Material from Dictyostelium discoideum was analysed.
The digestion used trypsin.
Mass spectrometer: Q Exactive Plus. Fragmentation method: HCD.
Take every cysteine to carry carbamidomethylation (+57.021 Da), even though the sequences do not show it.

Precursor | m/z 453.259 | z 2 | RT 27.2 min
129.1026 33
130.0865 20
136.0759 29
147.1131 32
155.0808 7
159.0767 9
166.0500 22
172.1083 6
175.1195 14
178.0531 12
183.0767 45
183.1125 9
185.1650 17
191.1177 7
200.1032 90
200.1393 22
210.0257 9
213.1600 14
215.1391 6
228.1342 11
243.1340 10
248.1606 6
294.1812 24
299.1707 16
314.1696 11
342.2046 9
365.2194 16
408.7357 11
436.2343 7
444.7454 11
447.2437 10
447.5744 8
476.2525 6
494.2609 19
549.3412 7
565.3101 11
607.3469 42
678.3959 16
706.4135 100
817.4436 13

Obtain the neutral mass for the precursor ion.
Neutral mass: 904.503 Da; formula: (m/z − 1.00728) × 2.

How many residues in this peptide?
Peptide length = 8 residues.

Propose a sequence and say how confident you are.
1. AQVIEAFK: 0.99

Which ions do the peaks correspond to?
147.1131 -> y1, 294.1812 -> y2, 365.2194 -> y3, 494.2609 -> y4, 607.3469 -> y5, 706.4135 -> y6, 200.1032 -> b2, 299.1707 -> b3, 129.1026 -> y1-H2O, 130.0865 -> y1-NH3, 476.2525 -> y4-H2O, 817.4436 -> y7-NH3, 408.7357 -> y7-H2O++, 183.0767 -> b2-NH3, 172.1083 -> a2, 444.7454 -> parent-NH3++, 185.1650 -> int. VI-CO, 200.1393 -> int. QV-CO, 213.1600 -> int. VI, 215.1391 -> int. IE-CO, 228.1342 -> int. QV, 243.1340 -> int. IE, 314.1696 -> int. IEA, 342.2046 -> int. VIE

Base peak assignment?
Ion y6 is the peak at m/z 706.4135: the last 6 residues (VIEAFK), charge 1+.

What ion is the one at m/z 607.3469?
The peak at m/z 607.3469 comes from y5, that is, the last 5 residues (IEAFK), charge 1+.

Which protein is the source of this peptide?
Calcium-binding EF-hand domain-containing protein (DDB_G0289563, Q54HC2), residues 8 to 15.